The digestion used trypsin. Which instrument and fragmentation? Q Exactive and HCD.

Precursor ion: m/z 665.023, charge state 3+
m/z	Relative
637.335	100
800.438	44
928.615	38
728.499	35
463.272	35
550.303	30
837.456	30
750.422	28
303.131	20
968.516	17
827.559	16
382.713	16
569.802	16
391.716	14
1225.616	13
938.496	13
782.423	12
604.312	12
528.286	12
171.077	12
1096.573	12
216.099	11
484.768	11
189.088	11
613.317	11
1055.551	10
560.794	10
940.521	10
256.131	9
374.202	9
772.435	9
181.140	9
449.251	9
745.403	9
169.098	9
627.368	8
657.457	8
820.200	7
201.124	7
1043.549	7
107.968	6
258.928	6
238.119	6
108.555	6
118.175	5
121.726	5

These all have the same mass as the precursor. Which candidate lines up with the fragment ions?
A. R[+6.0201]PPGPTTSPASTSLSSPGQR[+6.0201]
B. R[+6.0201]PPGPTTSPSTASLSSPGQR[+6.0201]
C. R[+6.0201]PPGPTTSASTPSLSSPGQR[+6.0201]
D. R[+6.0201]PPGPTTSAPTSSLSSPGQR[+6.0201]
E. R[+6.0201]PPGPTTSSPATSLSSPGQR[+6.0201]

Answer A: R[+6.0201]PPGPTTSPASTSLSSPGQR[+6.0201].

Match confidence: 99%
Peak assignments: 637.34 = y6; 800.44 = b8; 463.27 = y4; 550.30 = y5; 837.46 = y8; 750.42 = y7; 968.52 = b10; 569.80 = b12-H2O++; 391.72 = b8-H2O++; 1225.62 = b13-H2O; 938.50 = y9; 782.42 = b8-H2O; 528.29 = b11++; 171.08 = TS-H2O internal; 1096.57 = y11; 484.77 = b10++; 189.09 = TS internal; 613.32 = b13-H2O++; 1055.55 = b11; 256.13 = GPT internal; 181.14 = y1; 449.25 = b9++; 169.10 = PA internal; 201.12 = SL internal; 238.12 = GPT-H2O internal